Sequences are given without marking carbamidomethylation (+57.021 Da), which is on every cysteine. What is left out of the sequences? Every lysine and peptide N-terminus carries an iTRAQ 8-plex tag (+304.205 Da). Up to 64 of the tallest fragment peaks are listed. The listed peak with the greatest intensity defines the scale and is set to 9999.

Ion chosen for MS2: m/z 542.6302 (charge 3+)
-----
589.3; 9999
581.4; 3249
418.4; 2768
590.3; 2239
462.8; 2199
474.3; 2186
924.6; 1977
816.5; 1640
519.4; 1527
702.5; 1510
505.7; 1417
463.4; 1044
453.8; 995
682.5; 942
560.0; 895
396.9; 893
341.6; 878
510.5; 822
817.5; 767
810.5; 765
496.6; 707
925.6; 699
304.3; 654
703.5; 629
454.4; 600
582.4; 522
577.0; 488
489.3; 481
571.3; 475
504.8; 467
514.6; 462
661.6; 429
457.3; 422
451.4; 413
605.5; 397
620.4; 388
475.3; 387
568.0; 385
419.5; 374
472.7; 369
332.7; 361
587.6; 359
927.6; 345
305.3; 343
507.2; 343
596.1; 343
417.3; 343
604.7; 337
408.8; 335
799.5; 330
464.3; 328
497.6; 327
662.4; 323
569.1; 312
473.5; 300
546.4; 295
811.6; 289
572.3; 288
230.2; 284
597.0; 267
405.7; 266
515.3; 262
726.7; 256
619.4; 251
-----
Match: LYTQNIDGLER (0.99)
Elemental formula: C64[13C]7H116N19[15N]O23
Mass error: -2.4 ppm
Matched intensity: 68%
Backbone bonds with an ion: 9 of 10
Observed mass: 1624.869 Da
Stretches of unproven order: E10-R11
Peak identities:
m/z 589.3: y5
m/z 581.4: b2
m/z 418.4: b1
m/z 590.3: y5+i
m/z 462.8: b5²⁺
m/z 474.3: y4
m/z 924.6: b5
m/z 816.5: y7
m/z 519.4: b6²⁺
m/z 702.5: y6
m/z 453.8: b5-H2O²⁺
m/z 682.5: b3
m/z 510.5: b6-H2O²⁺
m/z 817.5: y7+i
m/z 810.5: b4
m/z 925.6: b5+i
m/z 304.3: y2
m/z 703.5: y6+i
m/z 582.4: b2+i
m/z 457.3: y4-NH3
m/z 475.3: y4+i
m/z 419.5: b1+i
m/z 417.3: y3
m/z 408.8: y7²⁺
m/z 811.6: b4+i

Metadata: The material is from Rattus rattus. Recorded for this sample: material: INS-1E insulinoma cells; strain: INS-1E. Peptides were generated by digestion with trypsin. How were the spectra acquired? On LTQ Orbitrap Velos, using CID. Fragment tolerance: 0.5 m/z.